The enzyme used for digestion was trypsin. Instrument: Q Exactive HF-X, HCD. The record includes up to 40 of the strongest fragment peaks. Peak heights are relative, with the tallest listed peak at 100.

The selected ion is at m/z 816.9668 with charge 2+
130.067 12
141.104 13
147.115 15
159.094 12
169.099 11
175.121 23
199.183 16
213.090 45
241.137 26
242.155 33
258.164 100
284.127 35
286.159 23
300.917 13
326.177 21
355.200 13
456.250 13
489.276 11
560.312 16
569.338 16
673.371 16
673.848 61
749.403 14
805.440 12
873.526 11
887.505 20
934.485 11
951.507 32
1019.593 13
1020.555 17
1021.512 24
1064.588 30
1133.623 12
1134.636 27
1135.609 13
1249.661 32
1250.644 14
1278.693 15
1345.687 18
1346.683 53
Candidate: GALIDVLTTIM(ox)TNVR
Match confidence: near certain
Other candidates: none
Modifications: oxidation on M11; Elemental formula: C70H125N19O23S; Calculated monoisotopic mass: 1631.8916 Da; Mass error: +16.8 ppm; Backbone bonds with an ion: 7 of 14; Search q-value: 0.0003; Protein: IMP dehydrogenase (C122C_1842, A0A9Q3XUS3); Position in protein: 331-345; Protein's organism: Leuconostoc gasicomitatum; Measured neutral mass: 1631.919 Da; Residues whose order the peaks leave open: G1-L3, D5-V6, I10-M11, T12-V14
Peak identities: 175.121 is y1, 242.155 is b3, 489.276 is y4, 569.338 is b6, 749.403 is y6, 887.505 is y8-CH4SO, 934.485 is y8-NH3, 951.507 is y8, 1064.588 is y9, 1278.693 is y11